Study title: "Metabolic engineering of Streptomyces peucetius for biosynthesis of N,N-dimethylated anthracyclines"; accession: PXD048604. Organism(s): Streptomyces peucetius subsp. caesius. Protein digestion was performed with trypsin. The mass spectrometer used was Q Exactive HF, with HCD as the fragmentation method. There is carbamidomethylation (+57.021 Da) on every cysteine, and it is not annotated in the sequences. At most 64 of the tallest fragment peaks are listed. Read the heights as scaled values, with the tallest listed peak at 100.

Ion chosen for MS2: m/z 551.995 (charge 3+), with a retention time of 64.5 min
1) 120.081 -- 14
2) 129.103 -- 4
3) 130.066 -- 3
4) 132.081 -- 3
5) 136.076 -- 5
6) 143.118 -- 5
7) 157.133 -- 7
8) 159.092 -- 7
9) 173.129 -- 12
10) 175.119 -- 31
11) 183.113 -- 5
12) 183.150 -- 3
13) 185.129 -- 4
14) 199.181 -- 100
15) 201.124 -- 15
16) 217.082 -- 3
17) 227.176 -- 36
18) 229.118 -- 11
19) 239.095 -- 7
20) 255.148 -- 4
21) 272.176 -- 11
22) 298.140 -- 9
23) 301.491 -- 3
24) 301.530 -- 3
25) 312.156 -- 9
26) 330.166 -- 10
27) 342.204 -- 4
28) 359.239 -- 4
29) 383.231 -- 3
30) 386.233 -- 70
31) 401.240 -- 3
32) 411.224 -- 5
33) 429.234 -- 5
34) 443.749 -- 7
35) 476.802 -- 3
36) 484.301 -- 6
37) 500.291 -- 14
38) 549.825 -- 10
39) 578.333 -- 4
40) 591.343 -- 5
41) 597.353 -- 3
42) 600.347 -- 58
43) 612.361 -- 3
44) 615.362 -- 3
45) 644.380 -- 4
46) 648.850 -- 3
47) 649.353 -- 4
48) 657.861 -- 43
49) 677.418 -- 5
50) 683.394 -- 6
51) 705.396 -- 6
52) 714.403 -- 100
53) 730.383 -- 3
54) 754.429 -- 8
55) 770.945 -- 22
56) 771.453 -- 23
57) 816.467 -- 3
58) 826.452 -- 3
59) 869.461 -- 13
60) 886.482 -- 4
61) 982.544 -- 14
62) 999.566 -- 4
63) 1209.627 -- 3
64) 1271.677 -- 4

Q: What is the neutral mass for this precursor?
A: 1652.963 Da, calculated as (m/z − 1.00728) × 3.

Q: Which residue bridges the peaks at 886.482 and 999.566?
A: The gap equals 113.084 and corresponds to leucine or isoleucine (L/I), which has a residue mass of 113.084.

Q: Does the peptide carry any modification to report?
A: No, none to report.

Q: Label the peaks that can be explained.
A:
y(1) 175.119
y(7) 771.453
y(7) 2+ 386.233
y(8) 886.482
y(8) 2+ 443.749
y(9) 999.566
y(9) 2+ 500.291
y(10) 2+ 549.825
y(11) 2+ 600.347
y(12) 2+ 657.861
y(13) 2+ 714.403
y(14) 2+ 770.945
b(2) 227.176
y(4)-NH3 484.301
y(5)-NH3 612.361
y(6)-NH3 683.394
y(6)-NH3 2+ 342.204
y(7)-NH3 754.429
y(8)-NH3 869.461
y(9)-NH3 982.544
y(11)-H2O 2+ 591.343
y(12)-H2O 2+ 648.850
y(12)-NH3 2+ 649.353
y(13)-H2O 2+ 705.396
a(2) 199.181
internal-TV-CO 173.129
internal-TV-H2O 183.113
internal-TV 201.124
internal-DT 217.082
internal-LD 229.118
internal-LDT-H2O 312.156
internal-LDT 330.166
internal-LDTV 429.234

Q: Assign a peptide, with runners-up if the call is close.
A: LLLDTVLDAAQGLRR (confidence 99%)

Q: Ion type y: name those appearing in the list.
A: y1, y7, y8, y9, y10, y11, y12, y13 and y14.

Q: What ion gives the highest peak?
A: Ion: a(2). m/z: 199.181. Corresponds to the first 2 residues (LL), charge 1+, minus CO.

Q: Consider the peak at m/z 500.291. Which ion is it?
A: m/z 500.291 = y(9) 2+; the last 9 residues (LDAAQGLRR), charge 2+.

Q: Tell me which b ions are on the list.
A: b2.